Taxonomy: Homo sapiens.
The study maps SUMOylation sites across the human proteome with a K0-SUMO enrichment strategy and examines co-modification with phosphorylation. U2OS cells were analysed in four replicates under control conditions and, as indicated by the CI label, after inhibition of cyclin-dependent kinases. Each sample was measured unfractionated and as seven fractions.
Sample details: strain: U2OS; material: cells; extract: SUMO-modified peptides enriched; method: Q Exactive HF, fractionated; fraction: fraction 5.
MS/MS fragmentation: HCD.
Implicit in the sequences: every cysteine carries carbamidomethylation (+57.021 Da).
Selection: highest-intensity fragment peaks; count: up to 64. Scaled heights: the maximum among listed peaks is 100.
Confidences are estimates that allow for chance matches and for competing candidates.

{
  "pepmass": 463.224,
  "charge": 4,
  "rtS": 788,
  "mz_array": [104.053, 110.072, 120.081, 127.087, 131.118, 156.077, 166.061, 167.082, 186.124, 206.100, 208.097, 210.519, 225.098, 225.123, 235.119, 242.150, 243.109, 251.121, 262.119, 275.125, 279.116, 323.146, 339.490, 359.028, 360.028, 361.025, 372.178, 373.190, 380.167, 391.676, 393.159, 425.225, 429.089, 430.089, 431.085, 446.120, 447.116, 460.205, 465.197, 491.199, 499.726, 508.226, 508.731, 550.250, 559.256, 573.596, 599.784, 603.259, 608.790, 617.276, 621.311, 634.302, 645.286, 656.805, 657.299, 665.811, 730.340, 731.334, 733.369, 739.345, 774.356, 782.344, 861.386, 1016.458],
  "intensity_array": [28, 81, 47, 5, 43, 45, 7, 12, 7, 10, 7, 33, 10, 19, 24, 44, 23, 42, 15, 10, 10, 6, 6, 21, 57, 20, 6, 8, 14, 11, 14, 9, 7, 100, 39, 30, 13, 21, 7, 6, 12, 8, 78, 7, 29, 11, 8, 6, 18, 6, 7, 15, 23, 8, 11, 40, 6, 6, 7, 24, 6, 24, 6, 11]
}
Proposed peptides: {"LQMFNVTPHHHQHSH": 0.99}
Modified residues: none
Monoisotopic mass: 1848.8591 Da
Matched intensity: 64%
Bonds covered: 13 of 14
Protein's organism: Homo sapiens
Measured neutral mass: 1848.867 Da
Order not fixed by the main ion series: L1-Q2
Fragment assignments:
- immonium H, 110.072
- y8++, 508.731
- immonium F, 120.081
- y1+, 156.077
- b2+, 242.150
- int. MF-CO, 251.121
- y11++, 665.811
- y9++, 559.256
- immonium M, 104.053
- y6+, 782.344
- y12++, 739.345
- int. PH, 235.119
- y5+, 645.286
- y2+, 243.109
- y7++, 460.205
- b2-NH3+, 225.123
- y10++, 608.790
- b5+, 634.302
- int. FN, 262.119
- y3+, 380.167
- int. MFN, 393.159
- y8-H2O++, 499.726
- y11-NH3++, 657.299
- y6++, 391.676
- y8+, 1016.458
- y2-H2O+, 225.098
- int. MF, 279.116
- int. HH, 275.125
- b3+, 373.190
- y11-H2O++, 656.805
- y4+, 508.226
- y10-H2O++, 599.784
- b6+, 733.369
- y9-H2O++, 550.250
- y8+++, 339.490
- b5-NH3+, 617.276
- y5++, 323.146
- int. PHHHQH, 774.356
- int. PHH, 372.178
- y12-H2O++, 730.340
- y4-NH3+, 491.199